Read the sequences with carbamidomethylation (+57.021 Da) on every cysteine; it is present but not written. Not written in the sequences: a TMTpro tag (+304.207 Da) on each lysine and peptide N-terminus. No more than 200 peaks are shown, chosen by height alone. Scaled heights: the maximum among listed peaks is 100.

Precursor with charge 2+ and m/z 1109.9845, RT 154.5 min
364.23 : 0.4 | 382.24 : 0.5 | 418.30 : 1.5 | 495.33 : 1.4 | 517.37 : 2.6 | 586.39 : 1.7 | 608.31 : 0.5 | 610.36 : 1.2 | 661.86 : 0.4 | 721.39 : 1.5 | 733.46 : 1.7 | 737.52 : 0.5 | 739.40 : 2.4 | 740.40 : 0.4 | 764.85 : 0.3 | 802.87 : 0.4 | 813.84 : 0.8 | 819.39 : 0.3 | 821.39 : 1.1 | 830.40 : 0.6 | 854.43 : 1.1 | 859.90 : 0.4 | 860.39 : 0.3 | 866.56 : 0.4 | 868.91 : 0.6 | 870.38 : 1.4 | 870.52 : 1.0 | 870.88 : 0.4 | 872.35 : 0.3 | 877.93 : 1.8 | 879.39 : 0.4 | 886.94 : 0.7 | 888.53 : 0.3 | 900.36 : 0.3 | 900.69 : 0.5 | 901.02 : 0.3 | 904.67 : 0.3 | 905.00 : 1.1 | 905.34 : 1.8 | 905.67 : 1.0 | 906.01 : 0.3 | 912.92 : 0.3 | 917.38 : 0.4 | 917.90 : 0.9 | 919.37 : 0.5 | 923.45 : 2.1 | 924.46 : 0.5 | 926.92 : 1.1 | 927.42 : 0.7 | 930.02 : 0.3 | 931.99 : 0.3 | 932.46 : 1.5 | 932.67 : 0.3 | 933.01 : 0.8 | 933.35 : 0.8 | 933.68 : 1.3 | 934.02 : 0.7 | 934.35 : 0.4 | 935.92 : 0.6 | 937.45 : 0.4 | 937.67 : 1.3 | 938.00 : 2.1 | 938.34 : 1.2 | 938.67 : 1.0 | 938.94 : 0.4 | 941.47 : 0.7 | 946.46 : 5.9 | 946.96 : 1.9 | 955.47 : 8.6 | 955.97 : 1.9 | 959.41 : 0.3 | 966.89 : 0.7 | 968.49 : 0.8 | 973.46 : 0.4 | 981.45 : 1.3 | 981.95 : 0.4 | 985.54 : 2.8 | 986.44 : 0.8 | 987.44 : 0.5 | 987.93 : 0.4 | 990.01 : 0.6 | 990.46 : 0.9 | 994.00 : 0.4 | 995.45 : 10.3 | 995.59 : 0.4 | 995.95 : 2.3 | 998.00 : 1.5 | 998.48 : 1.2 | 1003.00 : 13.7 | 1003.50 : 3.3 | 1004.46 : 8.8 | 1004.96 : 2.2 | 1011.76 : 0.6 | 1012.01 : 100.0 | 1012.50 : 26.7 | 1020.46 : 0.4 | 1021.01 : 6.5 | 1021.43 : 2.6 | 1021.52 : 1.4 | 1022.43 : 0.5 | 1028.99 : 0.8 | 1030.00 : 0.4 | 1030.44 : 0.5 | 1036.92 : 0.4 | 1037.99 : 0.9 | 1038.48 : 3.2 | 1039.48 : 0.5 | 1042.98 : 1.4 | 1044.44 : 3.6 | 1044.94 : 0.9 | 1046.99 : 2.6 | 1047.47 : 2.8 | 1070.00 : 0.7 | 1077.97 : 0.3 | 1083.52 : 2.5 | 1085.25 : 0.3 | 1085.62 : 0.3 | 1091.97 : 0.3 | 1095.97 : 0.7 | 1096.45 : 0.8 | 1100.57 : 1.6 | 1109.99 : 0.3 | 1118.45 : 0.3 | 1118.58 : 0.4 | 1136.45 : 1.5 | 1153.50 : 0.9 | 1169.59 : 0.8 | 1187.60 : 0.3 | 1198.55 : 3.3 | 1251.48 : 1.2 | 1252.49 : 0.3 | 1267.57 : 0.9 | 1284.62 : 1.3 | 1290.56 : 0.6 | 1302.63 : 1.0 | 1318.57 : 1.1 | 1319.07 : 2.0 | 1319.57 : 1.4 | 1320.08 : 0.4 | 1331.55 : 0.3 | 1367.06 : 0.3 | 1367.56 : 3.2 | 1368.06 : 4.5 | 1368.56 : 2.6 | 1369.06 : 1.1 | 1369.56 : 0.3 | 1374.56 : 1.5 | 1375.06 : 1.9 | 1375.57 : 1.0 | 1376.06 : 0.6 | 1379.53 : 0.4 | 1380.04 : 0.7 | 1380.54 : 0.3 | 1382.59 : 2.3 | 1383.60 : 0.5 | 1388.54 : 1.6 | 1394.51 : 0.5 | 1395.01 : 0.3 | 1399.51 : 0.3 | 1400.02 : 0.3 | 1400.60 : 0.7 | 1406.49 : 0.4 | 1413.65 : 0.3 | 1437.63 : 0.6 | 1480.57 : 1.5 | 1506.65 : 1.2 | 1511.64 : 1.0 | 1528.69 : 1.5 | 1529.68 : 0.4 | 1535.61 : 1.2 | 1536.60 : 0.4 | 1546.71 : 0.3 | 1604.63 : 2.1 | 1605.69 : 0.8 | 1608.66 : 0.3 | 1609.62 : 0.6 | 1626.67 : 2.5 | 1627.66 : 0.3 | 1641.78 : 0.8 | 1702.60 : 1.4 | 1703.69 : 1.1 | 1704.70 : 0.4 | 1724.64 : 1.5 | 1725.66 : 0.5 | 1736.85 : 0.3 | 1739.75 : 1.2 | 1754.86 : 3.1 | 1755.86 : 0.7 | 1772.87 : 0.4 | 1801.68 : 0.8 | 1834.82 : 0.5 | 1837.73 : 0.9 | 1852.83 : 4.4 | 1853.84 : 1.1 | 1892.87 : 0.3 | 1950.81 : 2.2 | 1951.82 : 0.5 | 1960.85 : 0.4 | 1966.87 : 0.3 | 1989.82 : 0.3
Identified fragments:
382.24: y3 +LHI
495.33: y4 +L
610.36: y5 +D
739.40: y6 +E
854.43: y7 +D
1021.43: y8 +S(ph)
1136.45: y9 +D
1251.48: y10 +D
1388.54: y11 +H
1535.61: y12 +F
1702.60: y13 +S(ph)
1801.68: y14 +V
418.30: b1 +L
517.37: b2 +V
968.49: b5 +S(ph)FH
1083.52: b6 +D
1198.55: b7 +D
1480.57: b9 +S(ph)D
1609.62: b10 +E
1724.64: b11 +D
1837.73: b12 +L
919.37: b12(2+)
1950.81: b13 +L
1044.44: b14(2+) +H
364.23: y3-H2O
721.39: y6-H2O
923.45: y8-H3PO4
1038.48: y9-H3PO4
1118.45: y9-H2O
1153.50: y10-H3PO4
1290.56: y11-H3PO4
1437.63: y12-H3PO4
1604.63: y13-H3PO4
1703.69: y14-H3PO4
586.39: b3-H3PO4
733.46: b4-H3PO4
870.52: b5-H3PO4
985.54: b6-H3PO4
1100.57: b7-H3PO4
1267.57: b8-H3PO4
1382.59: b9-H3PO4
1511.64: b10-H3PO4
1626.67: b11-H3PO4
813.84: b11-H3PO4(2+)
1739.75: b12-H3PO4
870.38: b12-H3PO4(2+)
1852.83: b13-H3PO4
926.92: b13-H3PO4(2+)
995.45: b14-H3PO4(2+)
1109.99: precursor(2+)
740.40: y6 iso1
870.88: b12-H3PO4(2+) iso1
927.42: b13-H3PO4(2+) iso1
995.95: b14-H3PO4(2+) iso1
1022.43: y8 iso1
1039.48: y9-H3PO4 iso1
1044.94: b14(2+) iso1
1252.49: y10 iso1
1383.60: b9-H3PO4 iso1
1536.60: y12 iso1
1627.66: b11-H3PO4 iso1
1704.70: y14-H3PO4 iso1
1725.66: b11 iso1
1853.84: b13-H3PO4 iso1
1951.82: b13 iso1
Suggested sequence: LVS(ph)FHDDS(ph)DEDLLHI (0.99)
Elemental formula: C85[13C]7H142N20[15N]2O37P2
Precursor error: -0.6 ppm
Explained intensity: 26%
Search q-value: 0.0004
Protein: Cation-independent mannose-6-phosphate receptor (Igf2r, Q07113)
Residues: 2469-2483
Organism: Mus musculus

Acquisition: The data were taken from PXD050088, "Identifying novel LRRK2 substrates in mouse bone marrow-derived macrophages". This sample is of Mus musculus origin. The study asks how the Parkinson's disease-linked LRRK2 G2019S variant, and a kinase-dead D1994A mutant, change LRRK2 substrate phosphorylation in mouse bone marrow-derived macrophages after lysosomal damage. Wild-type and mutant macrophages, untreated or treated with LLOMe, were compared by TMTpro 16-plex proteomics and phosphoproteomics with four replicates per condition. Conditions of this sample: material: bone marrow-derived macrophages. The digesting enzyme was trypsin. For these measurements the instrument was Orbitrap Eclipse and fragmentation was done by CID.